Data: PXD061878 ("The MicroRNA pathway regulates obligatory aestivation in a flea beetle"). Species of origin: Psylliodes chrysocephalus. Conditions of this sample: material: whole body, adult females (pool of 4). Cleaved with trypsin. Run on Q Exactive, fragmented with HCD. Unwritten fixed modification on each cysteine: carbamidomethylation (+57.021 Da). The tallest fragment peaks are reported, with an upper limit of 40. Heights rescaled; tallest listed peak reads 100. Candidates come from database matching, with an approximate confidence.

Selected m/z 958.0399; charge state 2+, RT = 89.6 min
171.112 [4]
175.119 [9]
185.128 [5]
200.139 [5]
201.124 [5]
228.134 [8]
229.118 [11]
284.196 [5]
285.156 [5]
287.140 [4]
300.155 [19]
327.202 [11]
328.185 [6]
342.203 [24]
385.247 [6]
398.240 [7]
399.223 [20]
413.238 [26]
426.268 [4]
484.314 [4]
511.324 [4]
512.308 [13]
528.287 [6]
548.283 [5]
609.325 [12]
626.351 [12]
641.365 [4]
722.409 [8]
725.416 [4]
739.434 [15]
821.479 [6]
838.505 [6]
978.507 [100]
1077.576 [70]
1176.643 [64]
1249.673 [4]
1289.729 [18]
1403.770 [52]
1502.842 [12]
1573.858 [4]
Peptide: LDLAVNLVVPFSVIMER (secure, 99%)
Mods: none
Elemental formula: C88H147N21O24S
Share of listed intensity explained: 94%
Bonds covered: 10 of 16
Source protein: GTP:AMP phosphotransferase, mitochondrial (Adk3, A0A9P0CI29)
Taxon: Psylliodes chrysocephalus
Order not shown by the fragments: L1-D2, P10-V13, I14-E16
Explained peaks:
171.112	internal AV
175.119	y1
185.128	internal LA
200.139	internal NL-CO
201.124	a2
228.134	internal NL
229.118	b2
284.196	internal LAV
285.156	internal AVN
300.155	internal DLA
327.202	internal VNL
342.203	b3
385.247	a4
398.240	internal LAVN
399.223	internal DLAV
413.238	b4
426.268	internal VNLV
484.314	a5
512.308	b5
548.283	y4
609.325	b6-NH3
626.351	b6
722.409	b7-NH3
739.434	b7
821.479	b8-NH3
838.505	b8
978.507	y8
1077.576	y9
1176.643	y10
1289.729	y11
1403.770	y12
1502.842	y13